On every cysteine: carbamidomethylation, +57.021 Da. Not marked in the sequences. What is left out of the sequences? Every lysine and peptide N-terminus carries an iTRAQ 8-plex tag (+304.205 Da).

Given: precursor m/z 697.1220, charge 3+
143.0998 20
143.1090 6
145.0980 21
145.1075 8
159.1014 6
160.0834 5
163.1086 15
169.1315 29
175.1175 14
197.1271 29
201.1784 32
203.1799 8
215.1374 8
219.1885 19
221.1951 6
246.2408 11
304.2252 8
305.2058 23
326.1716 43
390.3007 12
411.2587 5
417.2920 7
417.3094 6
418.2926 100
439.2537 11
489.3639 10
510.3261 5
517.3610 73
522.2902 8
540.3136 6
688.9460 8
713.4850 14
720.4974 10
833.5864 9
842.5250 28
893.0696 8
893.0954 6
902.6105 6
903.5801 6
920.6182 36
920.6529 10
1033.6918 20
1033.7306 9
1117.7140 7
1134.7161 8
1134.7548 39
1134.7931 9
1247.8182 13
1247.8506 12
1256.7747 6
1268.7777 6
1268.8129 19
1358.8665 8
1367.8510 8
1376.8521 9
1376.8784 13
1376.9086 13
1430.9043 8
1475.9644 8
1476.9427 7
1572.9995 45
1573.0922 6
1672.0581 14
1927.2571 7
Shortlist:
- IVPVEITISLLKR - almost certain
PTMs: only the fixed ones | Elemental formula: C83[13C]14H173N23[15N]2O24 | Monoisotopic mass: 2088.3496 Da | Share of listed intensity explained: 63% | Cleavages seen: 11 of 12 | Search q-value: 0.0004 | Precursor neutral mass: 2088.344 Da | Residues whose order the peaks leave open: L11-K12
Marked peaks:
ion	m/z
internal VP-CO	169.1315
y1	175.1175
internal VP	197.1271
internal IT	215.1374
internal PVE	326.1716
a1	390.3007
y4^2	417.2920
b1	418.2926
internal PVEI	439.2537
a2	489.3639
b2	517.3610
y9^2	688.9460
b4	713.4850
y3	720.4974
y4	833.5864
b5	842.5250
y5-H2O	902.6105
y5-NH3	903.5801
y5	920.6182
y6	1033.6918
y7-NH3	1117.7140
y7	1134.7548
y8	1247.8506
b9	1256.7747
y9-H2O	1358.8665
y9	1376.8784
y10	1475.9644
y11	1572.9995
y12	1672.0581

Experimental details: Sample origin: Mus musculus. Sample details: material: cultured fibroblast cells; time: 24 h treatment; medium: DMEM with 10% fetal bovine serum; mixed in run: normal NIH-3T3 and Ras-transformed NIH-3T3 cells treated with vehicle (DMSO), geldanamycin, PU-H71 or pochoxime A. For digestion, trypsin was used. Spectra from TripleTOF 5600.